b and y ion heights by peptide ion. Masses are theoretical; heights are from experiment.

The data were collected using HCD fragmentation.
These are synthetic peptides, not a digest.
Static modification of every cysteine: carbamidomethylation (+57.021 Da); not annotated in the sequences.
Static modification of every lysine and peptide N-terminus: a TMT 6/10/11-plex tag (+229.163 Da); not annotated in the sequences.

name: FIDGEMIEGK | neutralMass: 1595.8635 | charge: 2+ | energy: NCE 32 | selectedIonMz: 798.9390
Mass	Height	Annotation
376.28	20	y(1)
377.24	52	b(1)
433.30	57	y(2)
490.32	25	b(2)
562.34	32	y(3)
605.35	100	b(3)
662.37	7	b(4)
675.42	19	y(4)
791.41	33	b(5)
806.46	21	y(5)
922.45	30	b(6)
935.51	5	y(6)
992.53	79	y(7)
1035.54	22	b(7)
1107.56	35	y(8)
1164.58	23	b(8)
1220.64	25	y(9)
1221.60	12	b(9)
END

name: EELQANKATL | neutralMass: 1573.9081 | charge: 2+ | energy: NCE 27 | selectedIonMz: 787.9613
Mass	Height	Annotation
359.21	39	b(1)
488.26	36	b(2)
601.34	32	b(3)
636.37	55	b(7)++
661.44	15	y(4)
671.89	92	b(8)++
722.41	100	b(9)++
729.40	35	b(4)
775.49	21	y(5)
800.44	17	b(5)
846.52	24	y(6)
914.48	10	b(6)
974.58	23	y(7)
1087.67	17	y(8)
1216.71	10	y(9)
END

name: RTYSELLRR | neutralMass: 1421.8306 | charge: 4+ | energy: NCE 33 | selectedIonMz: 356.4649
Mass	Height	Annotation
175.12	77	y(1)
193.64	16	b(1)++
222.66	7	y(3)++
244.16	6	b(2)++
279.20	51	y(4)++
325.69	10	b(3)++
331.22	5	y(2)
343.72	14	y(5)++
369.21	26	b(4)++
387.24	96	y(6)++
416.91	21	b(8)+++
433.73	100	b(5)++
444.30	4	y(3)
468.77	31	y(7)++
490.27	21	b(6)++
519.29	18	y(8)++
546.82	7	b(7)++
866.46	7	b(5)
979.54	3	b(6)
END

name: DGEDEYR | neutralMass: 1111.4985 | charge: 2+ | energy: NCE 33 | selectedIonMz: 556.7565
Mass	Height	Annotation
175.12	27	y(1)
338.18	100	y(2)
345.20	11	b(1)
402.22	2	b(2)
467.22	45	y(3)
531.26	12	b(3)
582.25	8	y(4)
646.29	66	b(4)
768.32	19	y(6)
775.33	84	b(5)
938.39	14	b(6)
END

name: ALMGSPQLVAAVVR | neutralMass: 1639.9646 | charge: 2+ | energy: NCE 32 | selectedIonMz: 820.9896
Mass	Height	Annotation
175.12	75	y(1)
301.21	100	b(1)
414.29	100	b(2)
545.33	75	b(3)
602.35	25	b(4)
689.39	75	b(5)
914.50	25	b(7)
952.59	75	y(9)
1096.65	100	y(11)
1227.69	75	y(12)
1340.77	50	y(13)
END

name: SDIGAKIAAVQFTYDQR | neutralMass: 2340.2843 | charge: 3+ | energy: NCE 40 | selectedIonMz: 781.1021
Mass	Height	Annotation
175.12	20	y(1)
303.18	100	y(2)
317.20	6	b(1)
418.20	2	y(3)
432.23	38	b(2)
515.82	17	b(6)++
545.31	5	b(3)
572.36	9	b(7)++
581.27	1	y(4)
602.33	7	b(4)
607.88	15	b(8)++
643.40	16	b(9)++
673.37	5	b(5)
682.32	2	y(5)
692.93	7	b(10)++
756.96	5	b(11)++
829.38	2	y(6)
957.44	1	y(7)
1030.63	1	b(6)
1056.51	1	y(8)
1127.55	2	y(9)
1198.59	2	y(10)
1311.67	1	y(11)
END

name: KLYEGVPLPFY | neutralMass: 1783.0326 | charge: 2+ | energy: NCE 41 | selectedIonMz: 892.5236
Mass	Height	Annotation
182.08	4	y(1)
329.15	27	y(2)
426.20	21	y(3)
525.32	100	b(5)++
539.29	2	y(4)
574.86	43	b(6)++
587.43	38	b(1)
623.38	8	b(7)++
679.93	3	b(8)++
700.51	19	b(2)
863.58	15	b(3)
992.62	26	b(4)
1049.64	60	b(5)
1148.71	24	b(6)
1245.76	2	b(7)
1358.84	2	b(8)
END

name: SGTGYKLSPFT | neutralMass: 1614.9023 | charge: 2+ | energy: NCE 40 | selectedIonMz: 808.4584
Mass	Height	Annotation
120.07	3	y(1)
267.13	21	y(2)
317.20	42	b(1)
364.19	14	y(3)
374.22	26	b(2)
451.22	6	y(4)
475.27	26	b(3)
526.81	100	b(6)++
532.29	36	b(4)
583.35	47	b(7)++
626.87	61	b(8)++
675.40	6	b(9)++
695.36	42	b(5)
748.93	7	b(10)++
921.56	7	y(6)
1052.61	19	b(6)
1165.70	4	b(7)
1252.73	3	b(8)
END

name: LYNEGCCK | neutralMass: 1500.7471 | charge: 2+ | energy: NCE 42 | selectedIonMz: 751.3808
Mass	Height	Annotation
343.25	100	b(1)
376.28	37	y(1)
506.32	36	b(2)
536.31	30	y(2)
620.36	35	b(3)
696.34	17	y(3)
749.40	25	b(4)
753.36	48	y(4)
806.42	10	b(5)
882.40	16	y(5)
966.46	8	b(6)
996.44	19	y(6)
1159.51	20	y(7)
END

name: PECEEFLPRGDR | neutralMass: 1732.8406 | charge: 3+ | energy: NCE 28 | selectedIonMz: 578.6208
Mass	Height	Annotation
175.12	85	y(1)
300.66	11	y(5)++
347.17	6	y(3)
357.21	3	y(6)++
430.74	83	y(7)++
456.27	15	b(2)
495.26	53	y(8)++
559.78	2	y(9)++
600.32	7	y(5)
616.30	10	b(3)
639.80	17	y(10)++
694.35	2	b(9)++
704.32	2	y(11)++
745.34	25	b(4)
780.37	100	b(11)++
874.38	38	b(5)
1021.45	13	b(6)
1134.53	3	b(7)
END

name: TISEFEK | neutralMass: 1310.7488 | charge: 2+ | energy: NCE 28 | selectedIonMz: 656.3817
Mass	Height	Annotation
331.22	100	b(1)
376.28	96	y(1)
444.30	67	b(2)
505.32	25	y(2)
531.33	24	b(3)
652.39	40	y(3)
660.38	34	b(4)
781.43	13	y(4)
807.45	11	b(5)
868.46	42	y(5)
936.49	21	b(6)
981.55	26	y(6)
END